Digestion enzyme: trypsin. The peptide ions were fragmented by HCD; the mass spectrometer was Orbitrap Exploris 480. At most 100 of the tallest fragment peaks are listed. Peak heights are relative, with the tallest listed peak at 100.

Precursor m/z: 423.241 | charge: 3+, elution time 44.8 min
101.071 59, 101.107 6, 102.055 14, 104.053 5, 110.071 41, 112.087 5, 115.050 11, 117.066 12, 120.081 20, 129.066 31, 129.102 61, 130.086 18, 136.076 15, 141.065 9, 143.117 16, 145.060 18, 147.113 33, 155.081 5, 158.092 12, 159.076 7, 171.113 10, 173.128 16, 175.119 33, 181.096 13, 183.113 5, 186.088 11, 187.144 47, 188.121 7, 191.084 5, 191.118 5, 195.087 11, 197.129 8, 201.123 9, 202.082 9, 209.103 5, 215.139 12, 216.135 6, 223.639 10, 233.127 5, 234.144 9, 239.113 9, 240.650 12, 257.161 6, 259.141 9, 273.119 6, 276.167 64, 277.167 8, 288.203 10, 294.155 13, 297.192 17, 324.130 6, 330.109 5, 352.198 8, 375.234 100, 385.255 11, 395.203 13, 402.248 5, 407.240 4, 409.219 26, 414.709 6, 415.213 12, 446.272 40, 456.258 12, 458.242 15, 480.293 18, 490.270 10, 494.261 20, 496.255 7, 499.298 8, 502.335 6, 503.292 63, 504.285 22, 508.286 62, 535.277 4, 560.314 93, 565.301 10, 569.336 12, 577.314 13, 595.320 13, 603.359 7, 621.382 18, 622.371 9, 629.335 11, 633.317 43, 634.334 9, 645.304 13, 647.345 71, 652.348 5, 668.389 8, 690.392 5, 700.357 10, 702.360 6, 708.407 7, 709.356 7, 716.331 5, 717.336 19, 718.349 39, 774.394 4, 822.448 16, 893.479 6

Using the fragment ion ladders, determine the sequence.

The uncharged mass of the precursor at m/z 423.241 (3+) is 1266.701 Da.

Beginning at water plus a proton (19.018), read the y ions from the C-terminus:
y1 175.119: +156.101 = R
y2 276.167: +101.048 = T
y3 375.234: +99.067 = V
y4 446.272: +71.038 = A
y5 503.292: +57.020 = G
y6 560.314: +57.022 = G
y7 647.345: +87.031 = S
Intact peptide (MH+) less the final y ion: 620.36 = a stretch of undetermined residues

The b series is read from the N-terminus and starts from a proton (1.007):
b2 215.139: +214.132 = tentatively L/I + T, order unknown
b3 352.198: +137.059 = H
b4 409.219: +57.021 = G
b5 508.286: +99.067 = V
b7 708.407: +200.121 = tentatively L/I + S, or T + V, order unknown
b 822.448: +114.041 = maybe N, or G + G
b 893.479: +71.031 = A
From: last b ion; to: whole peptide (MH+ - H2O); difference: 356.22 = a stretch of undetermined residues

Given the precursor mass, the b ion at 508.286 and the y ion at 647.345 break bonds that are 113.08 apart: L/I

These singly charged ions give only part of the sequence: [214.132 Da]HGVLSGGAVTR. Any L could be I.

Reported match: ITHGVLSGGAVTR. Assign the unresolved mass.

- IT: calculated 214.132, observed 214.132
Peptide mass: 1266.704 Da (calculated).

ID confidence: 0.99
Peaks accounted for: 101.071 (int(GA-CO)), 110.071 (imm. H), 112.087 (imm. R-NH3), 115.050 (int(GG)), 117.066 (int(SG-CO)), 129.066 (int(GA)), 143.117 (int(AV-CO)), 145.060 (int(SG)), 158.092 (y1-NH3), 171.113 (int(AV)), 173.128 (int(LS-CO)), 175.119 (y1), 183.113 (int(LS-H2O)), 186.088 (int(GGA)), 187.144 (a2), 188.121 (y3++), 195.087 (int(HG)), 197.129 (b2-H2O), 201.123 (int(LS)), 202.082 (int(SGG)), 215.139 (b2), 223.639 (y4++), 239.113 (int(TH)), 259.141 (y2-NH3), 273.119 (int(SGGA)), 276.167 (y2), 294.155 (int(HGV)), 352.198 (b3), 375.234 (y3), 395.203 (int(THGV)), 407.240 (int(HGVL)), 409.219 (b4), 446.272 (y4), 480.293 (a5), 503.292 (y5), 508.286 (b5), 560.314 (y6), 603.359 (b6-H2O), 629.335 (y7-H2O), 647.345 (y7), 690.392 (b7-H2O), 708.407 (b7), 822.448 (b9), 893.479 (b10)